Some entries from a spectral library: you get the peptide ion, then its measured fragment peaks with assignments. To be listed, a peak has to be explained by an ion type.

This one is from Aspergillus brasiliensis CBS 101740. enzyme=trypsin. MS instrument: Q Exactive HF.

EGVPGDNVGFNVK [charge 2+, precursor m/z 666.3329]
127.087 [27] [int(PG-CO)] 129.102 [62] [y1-H2O+] 147.114 [116] [y1+] 155.082 [55] [int(PG)] 169.060 [123] [b2-H2O+]
187.071 [455] [b2+] 246.180 [36] [y2+] 258.145 [53] [a3+] 270.107 [138] [int(PGD)] 286.139 [56] [b3+]
319.141 [30] [int(GFN)] 343.196 [28] [y3-NH3+] 360.223 [62] [y3+] 384.150 [81] [int(PGDN)] 418.209 [33] [int(NVGF)]
483.217 [96] [int(PGDNV)] 507.292 [47] [y4+] 514.763 [39] [y10-H2O++] 515.252 [33] [y10-NH3++] 523.766 [999] [y10++]
564.311 [259] [y5+] 663.380 [82] [y6+] 760.394 [29] [y7-NH3+] 777.426 [113] [y7+] 892.448 [111] [y8+]
949.473 [272] [y9+] 1029.499 [41] [y10-NH3+] 1046.525 [456] [y10+]
Chance of being right: 0.99